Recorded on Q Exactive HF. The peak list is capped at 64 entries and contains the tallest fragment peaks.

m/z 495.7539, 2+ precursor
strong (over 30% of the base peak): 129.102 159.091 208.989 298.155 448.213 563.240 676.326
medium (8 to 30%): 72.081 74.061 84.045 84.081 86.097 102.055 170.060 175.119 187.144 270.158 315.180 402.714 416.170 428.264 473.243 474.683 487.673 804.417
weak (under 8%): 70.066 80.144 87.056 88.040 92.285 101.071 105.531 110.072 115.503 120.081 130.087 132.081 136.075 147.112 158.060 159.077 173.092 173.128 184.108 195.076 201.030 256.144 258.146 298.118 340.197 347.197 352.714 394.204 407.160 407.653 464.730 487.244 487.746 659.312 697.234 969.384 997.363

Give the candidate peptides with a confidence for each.
WKIN(deam)DWK
Confidence: near certain, 99%

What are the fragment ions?
147.112 → y1
448.213 → y3
563.240 → y4
676.326 → y5
804.417 → y6
402.714 → y6 2+
315.180 → b2
428.264 → b3
129.102 → y1-H2O
130.087 → y1-NH3
394.204 → y6-NH3 2+
298.155 → b2-NH3
487.244 → prec-NH3 2+
84.081 → immonium K-NH3
86.097 → immonium L/I
88.040 → immonium D
159.091 → immonium W
487.746 → prec-NH3 2+ isotope

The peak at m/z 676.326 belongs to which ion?
m/z 676.326 is identified as y5, representing the last 5 residues (INDWK), charge 1+.

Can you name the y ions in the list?
y1, y3, y4, y5 and y6.

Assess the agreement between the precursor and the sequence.
Compared with the calculated m/z (495.7558), the error amounts to -3.9 ppm.

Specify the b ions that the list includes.
b2 and b3.